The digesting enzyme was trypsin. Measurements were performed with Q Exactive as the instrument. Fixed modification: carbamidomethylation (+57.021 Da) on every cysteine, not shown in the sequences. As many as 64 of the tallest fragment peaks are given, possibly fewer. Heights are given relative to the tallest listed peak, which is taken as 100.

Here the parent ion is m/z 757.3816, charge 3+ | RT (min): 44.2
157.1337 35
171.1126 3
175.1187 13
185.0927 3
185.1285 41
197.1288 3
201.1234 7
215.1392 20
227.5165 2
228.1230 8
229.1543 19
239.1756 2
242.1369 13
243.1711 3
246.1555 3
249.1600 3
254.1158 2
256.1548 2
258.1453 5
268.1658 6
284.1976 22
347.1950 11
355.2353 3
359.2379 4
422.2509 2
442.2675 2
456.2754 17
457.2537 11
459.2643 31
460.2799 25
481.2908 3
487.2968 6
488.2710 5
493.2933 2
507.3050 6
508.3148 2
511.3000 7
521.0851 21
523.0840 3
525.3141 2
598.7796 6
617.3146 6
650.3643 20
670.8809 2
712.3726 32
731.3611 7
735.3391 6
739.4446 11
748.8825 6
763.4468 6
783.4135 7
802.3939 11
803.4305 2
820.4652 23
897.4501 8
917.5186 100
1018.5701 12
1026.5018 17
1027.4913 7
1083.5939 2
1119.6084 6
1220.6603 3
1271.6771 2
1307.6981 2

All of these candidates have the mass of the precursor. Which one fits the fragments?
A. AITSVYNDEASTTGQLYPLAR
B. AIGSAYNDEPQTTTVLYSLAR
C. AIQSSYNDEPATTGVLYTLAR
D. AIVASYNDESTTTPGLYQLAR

Choice D, AIVASYNDESTTTPGLYQLAR. b and y ions that find a matching peak: 8 for A, 4 for B, 5 for C and 17 for D.

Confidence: firm, 99%
Assignments: 917.5186 [y8], 185.1285 [b2], 157.1337 [a2], 459.2643 [y8++], 820.4652 [y7], 284.1976 [b3], 650.3643 [y5], 175.1187 [y1], 1018.5701 [y9], 1119.6084 [y10], 763.4468 [y6], 268.1658 [PGL internal], 487.2968 [y4], 258.1453 [VAS internal], 359.2379 [y3], 355.2353 [b4], 171.1126 [VA internal], 1220.6603 [y11], 246.1555 [y2], 1307.6981 [y12], 803.4305 [y7-NH3], 442.2675 [b5]